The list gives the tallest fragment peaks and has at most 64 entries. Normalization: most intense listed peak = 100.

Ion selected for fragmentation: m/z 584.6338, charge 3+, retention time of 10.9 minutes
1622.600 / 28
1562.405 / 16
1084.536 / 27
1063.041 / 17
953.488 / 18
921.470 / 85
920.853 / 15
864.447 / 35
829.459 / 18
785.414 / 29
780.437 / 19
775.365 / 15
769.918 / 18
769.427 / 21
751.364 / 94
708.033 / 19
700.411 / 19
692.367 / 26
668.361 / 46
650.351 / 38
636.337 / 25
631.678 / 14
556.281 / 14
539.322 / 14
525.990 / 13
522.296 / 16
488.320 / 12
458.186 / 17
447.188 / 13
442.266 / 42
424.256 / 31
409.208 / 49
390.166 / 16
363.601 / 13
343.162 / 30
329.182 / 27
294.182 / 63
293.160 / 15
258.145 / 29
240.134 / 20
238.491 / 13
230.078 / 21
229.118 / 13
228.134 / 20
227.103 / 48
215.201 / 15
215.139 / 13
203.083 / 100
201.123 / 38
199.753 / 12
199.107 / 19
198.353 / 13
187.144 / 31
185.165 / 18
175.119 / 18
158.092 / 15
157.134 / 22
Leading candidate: EKAIPEYGLDNIDFK
Conf.: 0.99
PTMs: none | Chemical formula: C80H122N18O26 | Theoretical neutral mass: 1750.8778 Da | Error: +1.0 ppm | Explained intensity: 58% | Bond coverage: 12 of 14 | Stretches of unproven order: E1-K2, F14-K15
Explained peaks: internal PE-CO at 199.107, internal LD-CO at 201.123, internal PE at 227.103, internal NI at 228.134, internal LD at 229.118, internal DN at 230.078, b2-H2O at 240.134, b2 at 258.145, y2 at 294.182, b3 at 329.182, internal LDN at 343.162, internal PEY at 390.166, y3 at 409.208, b4-H2O at 424.256, b4 at 442.266, internal PEYG at 447.188, internal DNID at 458.186, y4 at 522.296, b5 at 539.322, y5 at 636.337, b6-H2O at 650.351, b6 at 668.361, y6 at 751.364, y7 at 864.447, y8 at 921.470, y9 at 1084.536

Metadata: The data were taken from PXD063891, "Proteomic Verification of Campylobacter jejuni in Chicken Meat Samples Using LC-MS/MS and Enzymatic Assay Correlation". Sample details: material: bacterial colonies isolated from retail chicken meat; medium: selective agar, microaerobic, 37 °C; extract: whole-cell lysate, in-gel trypsin digest. Protease for the digest: trypsin. These spectra were measured on Orbitrap Exploris 240.